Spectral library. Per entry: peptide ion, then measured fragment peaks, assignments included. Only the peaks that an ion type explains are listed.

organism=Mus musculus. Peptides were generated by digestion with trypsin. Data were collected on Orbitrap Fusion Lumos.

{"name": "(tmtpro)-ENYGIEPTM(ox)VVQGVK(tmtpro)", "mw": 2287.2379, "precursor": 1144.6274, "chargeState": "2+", "msms": [[305.214,1825,"tag ion"],[434.257,2917,"b1+"],[451.320,7236,"y1+"],[520.303,814,"a2+"],[548.299,1986,"b2+"],[550.385,1129,"y2+"],[607.410,4451,"y3+"],[683.367,2446,"a3+"],[711.363,2959,"b3+"],[718.441,1582,"y4-NH3+"],[735.468,3535,"y4+"],[768.386,4011,"b4+"],[834.534,2400,"y5+"],[853.473,2961,"a5+"],[881.468,5337,"b5+"],[982.513,812,"a6+"],[1010.511,10000,"b6+"],[1214.741,2576,"y9-CH4SO+"],[1278.745,1487,"y9+"],[1291.655,1052,"b9-CH4SO+"],[1390.711,912,"b10-CH4SO+"]]}
Assignment confidence: 99%